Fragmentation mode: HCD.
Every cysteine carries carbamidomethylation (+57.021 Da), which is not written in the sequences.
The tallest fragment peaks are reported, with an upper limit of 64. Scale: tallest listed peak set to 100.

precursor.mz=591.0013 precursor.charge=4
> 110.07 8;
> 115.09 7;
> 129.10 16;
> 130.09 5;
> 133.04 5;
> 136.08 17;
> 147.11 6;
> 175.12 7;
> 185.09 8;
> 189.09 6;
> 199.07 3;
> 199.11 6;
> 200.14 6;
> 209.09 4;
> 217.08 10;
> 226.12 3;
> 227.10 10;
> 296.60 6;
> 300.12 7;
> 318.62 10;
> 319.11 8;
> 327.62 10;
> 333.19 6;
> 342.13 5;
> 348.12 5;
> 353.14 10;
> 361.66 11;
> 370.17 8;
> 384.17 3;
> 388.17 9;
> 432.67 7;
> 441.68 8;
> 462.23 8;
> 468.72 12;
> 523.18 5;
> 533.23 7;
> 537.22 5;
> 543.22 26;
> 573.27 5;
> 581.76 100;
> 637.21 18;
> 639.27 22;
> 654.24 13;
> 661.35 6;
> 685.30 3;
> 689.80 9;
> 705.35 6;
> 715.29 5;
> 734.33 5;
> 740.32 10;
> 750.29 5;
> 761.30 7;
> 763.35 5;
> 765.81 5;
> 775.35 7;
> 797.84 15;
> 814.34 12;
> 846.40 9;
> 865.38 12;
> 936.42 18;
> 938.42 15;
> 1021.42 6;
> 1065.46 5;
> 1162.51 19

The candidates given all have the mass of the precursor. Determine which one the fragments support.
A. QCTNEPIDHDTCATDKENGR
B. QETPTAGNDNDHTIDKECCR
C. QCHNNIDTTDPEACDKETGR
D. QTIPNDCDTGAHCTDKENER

Answer: C, QCHNNIDTTDPEACDKETGR. How many b and y ions does each candidate match? 1 for A, 1 for B, 20 for C and 1 for D.

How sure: 99%
Annotation: y10 2+ at 581.76; y11 2+ at 639.27; y10 at 1162.51; y8 at 936.42; b5-NH3 at 637.21; y14 2+ at 797.84; b5 at 654.24; y8 2+ at 468.72; y7 at 865.38; b5-H2O 2+ at 318.62; b5 2+ at 327.62; y13 2+ at 740.32; int. PE at 227.10; int. DT at 217.08; y12 2+ at 689.80; y10 3+ at 388.17; b7 2+ at 441.68; y4 at 462.23; immonium H at 110.07; b5-NH3 2+ at 319.11; y1 at 175.12; b7-H2O 2+ at 432.67; y9 2+ at 533.23; int. DT-CO at 189.09; y3 at 333.19; y6 at 705.35; int. PE-CO at 199.11; immonium C(cam) at 133.04; y9 at 1065.46; b6-NH3 at 750.29; b4-NH3 at 523.18; int. DPE at 342.13; int. PE-H2O at 209.09; int. DT-H2O at 199.07; b6 2+ at 384.17